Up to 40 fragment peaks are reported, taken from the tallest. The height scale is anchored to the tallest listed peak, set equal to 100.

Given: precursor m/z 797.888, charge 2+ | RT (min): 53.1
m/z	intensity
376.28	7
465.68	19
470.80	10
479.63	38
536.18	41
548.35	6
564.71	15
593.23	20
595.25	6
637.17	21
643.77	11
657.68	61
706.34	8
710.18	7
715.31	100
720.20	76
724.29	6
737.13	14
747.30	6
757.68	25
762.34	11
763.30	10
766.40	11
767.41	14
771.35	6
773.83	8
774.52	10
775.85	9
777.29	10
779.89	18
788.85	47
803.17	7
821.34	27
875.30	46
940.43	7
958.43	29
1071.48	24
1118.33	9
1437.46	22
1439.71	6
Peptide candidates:
1. [+304.2071]-ATAGDTHLGGEDF (confidence 99%)
Chemical formula: C62[13C]7H104N16[15N]2O25; Monoisotopic mass: 1593.7596 Da; Explained intensity: 71%; Cleavages seen: 11 of 12; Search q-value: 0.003; Observed mass: 1593.761 Da
Annotation:
  376.28 b1
  470.80 b7-H2O++
  479.63 b7++
  536.18 b8++
  548.35 b3
  564.71 b9++
  593.23 b10++
  637.17 y6
  657.68 b11++
  706.34 b12-H2O++
  715.31 b12++
  720.20 b5
  788.85 parent-H2O++
  821.34 b6
  875.30 y8
  940.43 b7-H2O
  958.43 b7
  1071.48 b8
  1118.33 y11

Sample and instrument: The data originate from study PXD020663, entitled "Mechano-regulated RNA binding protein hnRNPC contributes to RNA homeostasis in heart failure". In terms of species, the sample is from Homo sapiens. The peptides come from proteins digested with trypsin. Spectra from Orbitrap Fusion Lumos, fragmentation method CID. MS2 resolution: low (0.5 m/z tolerance).